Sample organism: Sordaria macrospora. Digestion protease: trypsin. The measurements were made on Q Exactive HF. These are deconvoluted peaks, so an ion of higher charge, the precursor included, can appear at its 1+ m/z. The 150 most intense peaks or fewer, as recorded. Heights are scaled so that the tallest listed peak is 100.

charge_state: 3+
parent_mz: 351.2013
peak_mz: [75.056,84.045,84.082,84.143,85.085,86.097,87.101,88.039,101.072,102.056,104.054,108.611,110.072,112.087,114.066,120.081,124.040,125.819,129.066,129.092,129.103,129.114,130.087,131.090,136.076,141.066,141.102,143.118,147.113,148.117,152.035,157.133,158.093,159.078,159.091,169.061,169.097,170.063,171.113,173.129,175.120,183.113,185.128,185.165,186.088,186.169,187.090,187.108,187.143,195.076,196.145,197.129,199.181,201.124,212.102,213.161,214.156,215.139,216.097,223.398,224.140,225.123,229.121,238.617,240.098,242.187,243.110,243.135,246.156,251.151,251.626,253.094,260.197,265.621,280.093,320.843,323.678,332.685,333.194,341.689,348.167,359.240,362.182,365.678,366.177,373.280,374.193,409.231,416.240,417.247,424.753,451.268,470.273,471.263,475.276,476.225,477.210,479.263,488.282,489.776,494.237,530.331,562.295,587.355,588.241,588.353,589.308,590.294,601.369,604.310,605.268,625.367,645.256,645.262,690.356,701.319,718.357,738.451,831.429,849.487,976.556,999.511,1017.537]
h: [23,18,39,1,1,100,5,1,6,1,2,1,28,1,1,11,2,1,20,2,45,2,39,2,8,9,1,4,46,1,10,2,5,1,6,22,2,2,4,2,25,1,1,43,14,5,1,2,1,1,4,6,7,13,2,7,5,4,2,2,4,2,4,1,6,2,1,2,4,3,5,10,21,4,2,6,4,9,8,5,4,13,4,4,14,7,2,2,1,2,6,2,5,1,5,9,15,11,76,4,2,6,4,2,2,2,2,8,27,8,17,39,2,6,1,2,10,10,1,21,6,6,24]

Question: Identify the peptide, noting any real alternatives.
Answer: GQQLHDILK
How sure: 99%

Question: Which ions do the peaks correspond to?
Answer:
* 84.045 = Imm-Q-NH3
* 84.082 = Imm-K-NH3
* 85.085 = Imm-K-NH3 13C
* 86.097 = Imm-L/I
* 87.101 = Imm-L/I 13C
* 88.039 = Imm-D
* 101.072 = Imm-Q
* 110.072 = Imm-H
* 129.103 = y(1)-H2O
* 130.087 = y(1)-NH3
* 131.090 = y(1)-NH3 13C
* 147.113 = y(1)
* 148.117 = y(1) 13C
* 158.093 = a(2)
* 169.061 = b(2)-NH3
* 170.063 = b(2)-NH3 13C
* 186.088 = b(2)
* 187.090 = b(2) 13C
* 187.143 = y(3)^2+
* 242.187 = y(2)-H2O
* 260.197 = y(2)
* 366.177 = int LHD
* 373.280 = y(3)
* 424.753 = y(7)-H2O^2+
* 479.263 = int LHDI
* 494.237 = int QLHD
* 625.367 = y(5)
* 738.451 = y(6)
* 849.487 = y(7)-NH3
* 976.556 = y(8)-H2O

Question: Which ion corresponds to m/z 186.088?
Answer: m/z 186.088 is identified as b(2), representing the first 2 residues (GQ), charge 1+.

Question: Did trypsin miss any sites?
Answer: Zero.

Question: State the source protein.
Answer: PRO11 (pro11, A0A8S8ZGG8), residues 282 to 290.